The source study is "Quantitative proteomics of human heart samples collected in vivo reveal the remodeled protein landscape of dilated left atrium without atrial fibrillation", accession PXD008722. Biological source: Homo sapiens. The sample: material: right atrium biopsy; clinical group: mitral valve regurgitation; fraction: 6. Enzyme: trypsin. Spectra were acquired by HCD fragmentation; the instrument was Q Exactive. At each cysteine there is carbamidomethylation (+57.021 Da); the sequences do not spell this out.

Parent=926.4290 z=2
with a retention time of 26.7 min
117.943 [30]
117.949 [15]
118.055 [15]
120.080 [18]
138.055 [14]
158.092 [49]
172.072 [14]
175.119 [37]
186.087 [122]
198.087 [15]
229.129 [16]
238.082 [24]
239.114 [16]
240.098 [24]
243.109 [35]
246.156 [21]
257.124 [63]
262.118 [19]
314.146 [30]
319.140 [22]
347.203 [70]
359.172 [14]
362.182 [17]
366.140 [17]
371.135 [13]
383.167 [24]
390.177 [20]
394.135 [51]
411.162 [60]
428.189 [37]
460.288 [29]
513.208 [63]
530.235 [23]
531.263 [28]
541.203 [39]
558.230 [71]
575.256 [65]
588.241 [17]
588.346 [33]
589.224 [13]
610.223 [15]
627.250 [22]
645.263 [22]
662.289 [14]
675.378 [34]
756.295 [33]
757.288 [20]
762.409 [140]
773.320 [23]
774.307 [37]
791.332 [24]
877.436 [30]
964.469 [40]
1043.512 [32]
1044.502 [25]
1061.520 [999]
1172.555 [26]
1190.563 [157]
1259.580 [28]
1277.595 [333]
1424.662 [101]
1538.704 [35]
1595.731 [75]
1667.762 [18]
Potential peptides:
- NAAGNFSEPSDSSGAITAR: 0.99
Modifications: none; Calculated mass: 1850.8395 Da; Explained intensity: 86%; Bond coverage: 16 of 18; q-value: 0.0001; From protein: Titin (TTN, Q8WZ42); Residues: 25608-25626; Protein's organism: Homo sapiens; Order not fixed by the main ion series: N1-A2, G14-A15
Assigned peaks: 1061.520 is y11, 1277.595 is y13, 1190.563 is y12, 762.409 is y8, 186.087 is b2, 1424.662 is y14, 1595.731 is y16, 558.230 is b6-NH3, 347.203 is y3, 575.256 is b6, 257.124 is b3, 411.162 is b5-NH3, 158.092 is a2, 964.469 is y10, 428.189 is b5, 774.307 is b8-NH3, 175.119 is y1, 1538.704 is y15, 243.109 is int AGN, 675.378 is y7, 588.346 is y6, 1043.512 is y11-H2O, 877.436 is y9, 314.146 is b4, 460.288 is y4, 1259.580 is y13-H2O, 531.263 is y11++, 1172.555 is y12-H2O, 1044.502 is y11-NH3, 240.098 is b3-NH3, 791.332 is b8, 773.320 is b8-H2O, 319.140 is int GNF, 645.263 is b7-NH3, 246.156 is y2, 390.177 is int AGNF, 262.118 is int NF, 120.080 is Imm-F, 239.114 is b3-H2O, 229.129 is a3, 172.072 is int GN, 662.289 is b7